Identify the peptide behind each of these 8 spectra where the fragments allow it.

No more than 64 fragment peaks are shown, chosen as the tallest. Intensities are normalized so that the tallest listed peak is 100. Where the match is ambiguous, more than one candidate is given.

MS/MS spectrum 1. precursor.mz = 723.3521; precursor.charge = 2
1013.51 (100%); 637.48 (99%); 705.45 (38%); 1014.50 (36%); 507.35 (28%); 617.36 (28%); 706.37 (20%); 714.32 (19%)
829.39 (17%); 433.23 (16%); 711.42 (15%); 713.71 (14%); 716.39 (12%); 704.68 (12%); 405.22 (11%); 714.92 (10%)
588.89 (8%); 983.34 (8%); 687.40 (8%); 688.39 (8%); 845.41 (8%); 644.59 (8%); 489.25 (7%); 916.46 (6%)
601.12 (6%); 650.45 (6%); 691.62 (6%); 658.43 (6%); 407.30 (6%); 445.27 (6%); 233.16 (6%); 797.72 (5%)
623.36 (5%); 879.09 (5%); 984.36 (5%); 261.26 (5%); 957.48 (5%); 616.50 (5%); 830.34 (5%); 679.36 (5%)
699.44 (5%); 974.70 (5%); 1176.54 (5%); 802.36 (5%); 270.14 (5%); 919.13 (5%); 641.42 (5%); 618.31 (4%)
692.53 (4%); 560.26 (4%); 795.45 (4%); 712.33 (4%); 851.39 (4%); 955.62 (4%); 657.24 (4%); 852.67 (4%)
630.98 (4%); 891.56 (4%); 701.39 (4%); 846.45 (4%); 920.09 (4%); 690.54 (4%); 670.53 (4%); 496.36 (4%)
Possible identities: {"GDPYPAEVGATVNR": "almost certain"}
Annotation: 489.25 y4 | 560.26 y5 +A | 617.36 y6 +G | 716.39 y7 +V | 845.41 y8 +E | 916.46 y9 +A | 1013.51 y10 +P | 507.35 y10^2 | 1176.54 y11 +Y | 588.89 y11^2 | 637.48 y12^2 +P | 270.14 b3 +GDP | 433.23 b4 +Y | 829.39 b8 | 957.48 b10 +GA | 699.44 y7-NH3 | 405.22 a4 | 714.32 precursor-H2O^2 | 618.31 y6 13C | 830.34 b8 13C | 846.45 y8 13C | 1014.50 y10 13C

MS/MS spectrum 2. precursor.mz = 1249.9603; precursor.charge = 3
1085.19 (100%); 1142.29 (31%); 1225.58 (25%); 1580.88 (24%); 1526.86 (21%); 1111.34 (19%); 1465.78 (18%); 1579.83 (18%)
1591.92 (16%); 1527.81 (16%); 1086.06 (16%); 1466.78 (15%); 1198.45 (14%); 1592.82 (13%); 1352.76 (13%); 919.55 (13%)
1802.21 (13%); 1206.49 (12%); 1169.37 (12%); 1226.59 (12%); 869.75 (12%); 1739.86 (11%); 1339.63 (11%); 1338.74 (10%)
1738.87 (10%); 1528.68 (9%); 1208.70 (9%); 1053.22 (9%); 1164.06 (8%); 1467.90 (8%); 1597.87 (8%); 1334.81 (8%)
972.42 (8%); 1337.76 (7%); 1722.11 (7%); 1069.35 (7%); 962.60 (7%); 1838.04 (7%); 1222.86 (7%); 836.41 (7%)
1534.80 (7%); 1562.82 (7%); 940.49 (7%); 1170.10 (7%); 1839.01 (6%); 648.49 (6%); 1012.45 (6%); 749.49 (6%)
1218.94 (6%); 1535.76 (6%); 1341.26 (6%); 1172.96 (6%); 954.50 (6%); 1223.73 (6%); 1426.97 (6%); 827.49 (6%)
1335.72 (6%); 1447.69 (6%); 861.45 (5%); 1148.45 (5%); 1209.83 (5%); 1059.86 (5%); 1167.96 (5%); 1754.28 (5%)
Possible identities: {"ELPDEDKIELAVINPAYVM(+15.99)GPVINGSMSTSSEVVK": "highly likely"}
Annotation: 648.49 y6 | 749.49 y7 +T | 836.41 y8 +S | 1225.58 y12 | 1338.74 y13 +I | 1534.80 y15 +PV | 1591.92 y16 +G | 1738.87 y17 +M(+15.99) | 869.75 y17^2 | 1838.04 y18 +V | 919.55 y18^2 | 1085.19 y21^2 +PAY | 1142.29 y22^2 +N | 1198.45 y23^2 +I | 1169.37 y33^3 | 827.49 b7 | 940.49 b8 +I | 1352.76 b12 | 1465.78 b13 +I | 1579.83 b14 +N | 1562.82 b14-NH3 | 1226.59 y12 13C | 1466.78 b13 13C | 1535.76 y15 13C | 1592.82 y16 13C | 1739.86 y17 13C | 1839.01 y18 13C

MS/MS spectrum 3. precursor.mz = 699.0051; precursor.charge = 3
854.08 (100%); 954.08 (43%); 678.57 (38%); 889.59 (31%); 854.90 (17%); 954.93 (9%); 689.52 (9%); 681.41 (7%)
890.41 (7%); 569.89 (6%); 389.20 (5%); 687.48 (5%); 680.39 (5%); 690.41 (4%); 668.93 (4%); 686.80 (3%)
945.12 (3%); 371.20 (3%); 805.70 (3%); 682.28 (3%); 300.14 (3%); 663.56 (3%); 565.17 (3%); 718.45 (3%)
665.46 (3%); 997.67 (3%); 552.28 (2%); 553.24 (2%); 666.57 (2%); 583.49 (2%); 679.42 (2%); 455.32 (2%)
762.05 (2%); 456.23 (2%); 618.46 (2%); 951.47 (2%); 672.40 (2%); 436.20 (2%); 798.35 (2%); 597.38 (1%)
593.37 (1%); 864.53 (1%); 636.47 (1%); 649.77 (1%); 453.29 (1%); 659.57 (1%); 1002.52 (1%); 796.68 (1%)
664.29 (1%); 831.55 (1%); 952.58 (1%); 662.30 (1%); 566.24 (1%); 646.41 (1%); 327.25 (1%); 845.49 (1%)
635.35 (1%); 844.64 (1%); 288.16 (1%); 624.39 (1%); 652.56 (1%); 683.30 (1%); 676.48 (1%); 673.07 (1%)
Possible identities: {"TSEAPSSVTTTTEEEKGNVK": "highly likely"}
Annotation: 668.93 y12^2 | 718.45 y13^2 +V | 805.70 y15^2 +SS | 854.08 y16^2 +P | 889.59 y17^2 +A | 954.08 y18^2 +E | 997.67 y19^2 +S | 389.20 b4 | 300.14 b3-H2O | 371.20 b4-H2O

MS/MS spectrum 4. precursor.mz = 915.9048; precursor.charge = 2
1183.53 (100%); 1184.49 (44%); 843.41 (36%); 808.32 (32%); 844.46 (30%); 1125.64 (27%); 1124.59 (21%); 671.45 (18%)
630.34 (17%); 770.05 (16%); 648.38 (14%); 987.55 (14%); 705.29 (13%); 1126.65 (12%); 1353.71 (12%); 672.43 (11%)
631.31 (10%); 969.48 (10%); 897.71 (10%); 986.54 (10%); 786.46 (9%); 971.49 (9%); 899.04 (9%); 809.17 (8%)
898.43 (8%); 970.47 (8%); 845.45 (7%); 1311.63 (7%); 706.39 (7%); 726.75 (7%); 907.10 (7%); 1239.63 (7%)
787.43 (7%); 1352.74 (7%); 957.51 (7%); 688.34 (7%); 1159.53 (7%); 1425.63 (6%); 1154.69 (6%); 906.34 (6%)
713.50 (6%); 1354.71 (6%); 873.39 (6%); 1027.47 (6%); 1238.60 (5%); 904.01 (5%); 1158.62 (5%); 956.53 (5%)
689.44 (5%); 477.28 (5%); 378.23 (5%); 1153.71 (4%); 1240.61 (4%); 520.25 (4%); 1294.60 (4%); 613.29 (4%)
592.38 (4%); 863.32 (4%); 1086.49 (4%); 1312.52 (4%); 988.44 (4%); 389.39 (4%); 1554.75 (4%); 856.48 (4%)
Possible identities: {"EYLNQPDYC(+57.02)QMIEK": "almost certain"}
Annotation: 389.39 y3 +IEK | 808.32 y6 +C(+57.02)QM | 971.49 y7 +Y | 1086.49 y8 +D | 1183.53 y9 +P | 592.38 y9^2 | 713.50 y11^2 +NQ | 770.05 y12^2 +L | 843.41 b7-NH3 | 378.23 a3 | 630.34 b5-H2O or y5-H2O | 648.38 b5 or y5 | 907.10 precursor-H2O^2 | 809.17 y6 13C | 1184.49 y9 13C

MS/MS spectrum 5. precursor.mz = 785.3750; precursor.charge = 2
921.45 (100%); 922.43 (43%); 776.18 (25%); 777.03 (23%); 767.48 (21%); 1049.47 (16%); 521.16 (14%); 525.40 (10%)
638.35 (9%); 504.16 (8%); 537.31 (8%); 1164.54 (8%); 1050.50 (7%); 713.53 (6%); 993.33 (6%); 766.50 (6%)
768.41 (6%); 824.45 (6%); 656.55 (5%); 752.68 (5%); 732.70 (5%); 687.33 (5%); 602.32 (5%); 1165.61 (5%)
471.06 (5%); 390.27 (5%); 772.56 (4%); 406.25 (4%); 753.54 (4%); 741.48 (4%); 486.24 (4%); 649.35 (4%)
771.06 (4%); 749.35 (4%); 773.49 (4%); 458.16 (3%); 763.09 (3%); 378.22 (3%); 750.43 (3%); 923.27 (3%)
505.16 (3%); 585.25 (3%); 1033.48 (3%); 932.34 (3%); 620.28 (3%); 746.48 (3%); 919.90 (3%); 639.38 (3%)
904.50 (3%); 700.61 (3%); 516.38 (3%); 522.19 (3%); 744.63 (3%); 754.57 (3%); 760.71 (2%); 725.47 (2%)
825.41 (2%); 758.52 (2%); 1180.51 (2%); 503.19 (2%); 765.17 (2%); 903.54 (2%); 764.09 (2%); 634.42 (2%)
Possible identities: {"SGNFDKPWTFSQR": "almost certain"}
Annotation: 390.27 y3 +SQR | 537.31 y4 +F | 638.35 y5 +T | 824.45 y6 +W | 921.45 y7 +P | 1049.47 y8 +K | 525.40 y8^2 | 1164.54 y9 +D | 406.25 b4 | 521.16 b5 +D | 649.35 b6 +K | 746.48 b7 +P | 932.34 b8 +W | 1033.48 b9 +T | 1180.51 b10 +F | 620.28 y5-H2O | 503.19 b5-H2O | 504.16 b5-NH3 | 378.22 a4 | 776.18 precursor-H2O^2 | 505.16 b5-NH3 13C | 522.19 b5 13C | 639.38 y5 13C | 825.41 y6 13C | 922.43 y7 13C | 1050.50 y8 13C | 1165.61 y9 13C

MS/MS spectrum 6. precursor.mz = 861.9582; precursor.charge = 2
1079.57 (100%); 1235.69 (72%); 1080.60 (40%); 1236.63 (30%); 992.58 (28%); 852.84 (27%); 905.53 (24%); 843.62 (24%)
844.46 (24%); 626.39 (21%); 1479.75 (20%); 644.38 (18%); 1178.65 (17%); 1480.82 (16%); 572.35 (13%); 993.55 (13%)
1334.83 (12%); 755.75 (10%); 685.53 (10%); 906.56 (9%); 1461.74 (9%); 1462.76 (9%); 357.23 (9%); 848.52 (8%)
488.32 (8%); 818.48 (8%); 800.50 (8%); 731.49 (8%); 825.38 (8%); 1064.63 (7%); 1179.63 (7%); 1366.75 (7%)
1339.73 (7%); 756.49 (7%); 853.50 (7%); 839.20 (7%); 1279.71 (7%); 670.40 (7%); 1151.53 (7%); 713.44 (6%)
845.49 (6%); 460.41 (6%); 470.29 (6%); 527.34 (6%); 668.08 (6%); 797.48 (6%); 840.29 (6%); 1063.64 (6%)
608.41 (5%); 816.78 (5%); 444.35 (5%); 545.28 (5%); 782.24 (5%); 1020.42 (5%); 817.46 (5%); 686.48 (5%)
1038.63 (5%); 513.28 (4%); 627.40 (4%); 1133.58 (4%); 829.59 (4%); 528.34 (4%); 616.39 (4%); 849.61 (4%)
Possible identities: {"LGSMVGVSSGYIQSLPK": "almost certain"}
Annotation: 357.23 y3 +LPK | 444.35 y4 +S | 572.35 y5 +Q | 685.53 y6 +I | 848.52 y7 +Y | 905.53 y8 +G | 992.58 y9 +S | 1079.57 y10 +S | 1178.65 y11 +V | 1235.69 y12 +G | 1334.83 y13 +V | 668.08 y13^2 | 488.32 b5 | 545.28 b6 +G | 644.38 b7 +V | 731.49 b8 +S | 818.48 b9 +S | 1038.63 b11 +GY | 1151.53 b12 +I | 1279.71 b13 +Q | 1366.75 b14 +S | 1479.75 b15 +L | 470.29 b5-H2O | 527.34 b6-H2O | 626.39 b7-H2O | 713.44 b8-H2O | 800.50 b9-H2O | 1020.42 b11-H2O | 1133.58 b12-H2O | 1461.74 b15-H2O | 460.41 a5 | 616.39 a7 | 852.84 precursor-H2O^2 | 627.40 b7-H2O 13C | 686.48 y6 13C | 849.61 y7 13C | 906.56 y8 13C | 993.55 y9 13C | 1080.60 y10 13C | 1179.63 y11 13C | 1236.63 y12 13C | 1480.82 b15 13C

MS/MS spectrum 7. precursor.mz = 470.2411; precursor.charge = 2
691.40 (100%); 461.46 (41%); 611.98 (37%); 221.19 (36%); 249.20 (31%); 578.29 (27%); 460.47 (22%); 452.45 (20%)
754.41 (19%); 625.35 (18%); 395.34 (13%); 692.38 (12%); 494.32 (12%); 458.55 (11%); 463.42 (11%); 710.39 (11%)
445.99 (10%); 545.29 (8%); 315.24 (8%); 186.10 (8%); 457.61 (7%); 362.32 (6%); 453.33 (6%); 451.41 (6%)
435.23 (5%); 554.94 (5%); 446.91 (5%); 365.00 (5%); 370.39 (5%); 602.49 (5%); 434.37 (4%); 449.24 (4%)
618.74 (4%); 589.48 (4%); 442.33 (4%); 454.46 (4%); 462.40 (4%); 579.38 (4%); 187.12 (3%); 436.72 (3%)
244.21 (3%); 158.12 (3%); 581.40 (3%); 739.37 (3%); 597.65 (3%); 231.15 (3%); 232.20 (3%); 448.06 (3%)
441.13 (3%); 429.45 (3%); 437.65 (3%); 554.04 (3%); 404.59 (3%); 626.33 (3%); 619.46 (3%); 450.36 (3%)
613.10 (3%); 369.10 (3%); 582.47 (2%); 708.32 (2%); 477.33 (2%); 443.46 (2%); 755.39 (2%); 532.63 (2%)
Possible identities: {"TFITNTDK": "more likely than not"}
Annotation: 477.33 y4 | 578.29 y5 +T | 691.40 y6 +I | 249.20 b2 +TF | 362.32 b3 +I | 463.42 b4 +T | 244.21 y2-H2O | 231.15 b2-H2O | 221.19 a2 | 461.46 precursor-H2O^2 | 579.38 y5 13C | 692.38 y6 13C

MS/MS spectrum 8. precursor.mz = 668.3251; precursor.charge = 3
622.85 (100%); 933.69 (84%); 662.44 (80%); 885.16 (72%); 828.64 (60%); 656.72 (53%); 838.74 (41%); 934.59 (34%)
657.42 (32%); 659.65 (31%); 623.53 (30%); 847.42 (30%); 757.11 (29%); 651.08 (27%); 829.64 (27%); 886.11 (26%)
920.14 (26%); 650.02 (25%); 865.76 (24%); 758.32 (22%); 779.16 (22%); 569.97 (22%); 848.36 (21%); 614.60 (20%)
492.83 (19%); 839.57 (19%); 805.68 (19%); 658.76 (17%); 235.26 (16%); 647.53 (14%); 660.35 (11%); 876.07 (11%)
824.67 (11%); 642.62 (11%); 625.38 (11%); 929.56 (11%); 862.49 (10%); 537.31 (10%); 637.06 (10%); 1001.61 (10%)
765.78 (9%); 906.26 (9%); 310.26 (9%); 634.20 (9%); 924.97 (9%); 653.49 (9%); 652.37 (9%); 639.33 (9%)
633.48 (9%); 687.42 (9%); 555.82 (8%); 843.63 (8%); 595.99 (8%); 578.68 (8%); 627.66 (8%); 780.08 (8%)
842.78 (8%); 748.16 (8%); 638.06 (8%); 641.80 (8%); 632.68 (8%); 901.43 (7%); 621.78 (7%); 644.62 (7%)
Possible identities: {"HPIVLSENEHC(+57.02)TLYYK": "almost certain"}
Annotation: 310.26 y2 +YK | 687.42 y5 +TLY | 847.42 y6 +C(+57.02) | 492.83 y7^2 +H | 614.60 y9^2 +NE | 779.16 y12^2 +LSE | 828.64 y13^2 +V | 885.16 y14^2 +I | 933.69 y15^2 +P | 622.85 y15^3 | 235.26 b2 +HP | 647.53 b6 | 578.68 b10^2 | 658.76 b11^2 +C(+57.02) | 765.78 b13^2 +TL | 569.97 b10-H2O^2 | 650.02 b11-H2O^2 | 757.11 b13-H2O^2 | 920.14 b15-H2O^2 | 662.44 precursor-H2O^3

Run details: Sample: Magallana gigas. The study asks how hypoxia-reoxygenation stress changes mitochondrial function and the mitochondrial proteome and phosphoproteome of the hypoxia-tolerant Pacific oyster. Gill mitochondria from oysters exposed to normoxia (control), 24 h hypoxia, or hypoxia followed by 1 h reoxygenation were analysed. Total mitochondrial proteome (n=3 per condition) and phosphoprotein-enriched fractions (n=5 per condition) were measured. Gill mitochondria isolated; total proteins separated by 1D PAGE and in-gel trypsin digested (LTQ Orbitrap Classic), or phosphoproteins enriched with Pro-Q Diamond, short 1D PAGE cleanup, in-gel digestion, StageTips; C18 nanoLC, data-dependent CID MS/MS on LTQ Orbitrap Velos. The protease used was trypsin. The fragment scans are low resolution (about ±0.5 m/z).